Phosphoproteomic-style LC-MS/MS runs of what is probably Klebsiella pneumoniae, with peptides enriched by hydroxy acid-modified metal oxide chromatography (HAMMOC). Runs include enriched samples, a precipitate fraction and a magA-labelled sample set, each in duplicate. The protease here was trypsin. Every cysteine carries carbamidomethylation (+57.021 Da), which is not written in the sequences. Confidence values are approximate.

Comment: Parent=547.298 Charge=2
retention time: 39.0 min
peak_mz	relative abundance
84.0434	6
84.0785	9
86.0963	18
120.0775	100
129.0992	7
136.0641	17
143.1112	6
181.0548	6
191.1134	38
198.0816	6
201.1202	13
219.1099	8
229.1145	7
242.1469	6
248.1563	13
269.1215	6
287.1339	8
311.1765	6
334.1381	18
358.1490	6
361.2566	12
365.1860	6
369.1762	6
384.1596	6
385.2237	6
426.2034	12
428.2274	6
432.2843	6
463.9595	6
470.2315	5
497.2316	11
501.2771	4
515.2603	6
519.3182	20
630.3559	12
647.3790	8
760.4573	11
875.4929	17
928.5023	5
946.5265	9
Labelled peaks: 248.16 (y2+) | 361.26 (y3+) | 432.28 (y4+) | 519.32 (y5+) | 647.38 (y6+) | 760.46 (y7+) | 875.49 (y8+) | 946.53 (y9+) | 219.11 (b2+) | 334.14 (b3+) | 630.36 (y6-NH3+) | 928.50 (y9-H2O+) | 120.08 (a1+) | 191.11 (a2+) | 242.15 (internal-LQ) | 269.12 (internal-QSA-H2O) | 287.13 (internal-QSA) | 84.04 (imm Q-NH3) | 84.08 (imm K-NH3) | 86.10 (imm L/I)
Suggested sequence: FADLQSALTK
Probability correct: 99%
Explained intensity: 69%
Bond coverage: 8 of 9
Precursor neutral mass: 1092.581 Da
Residues the ladder does not order: T9-K10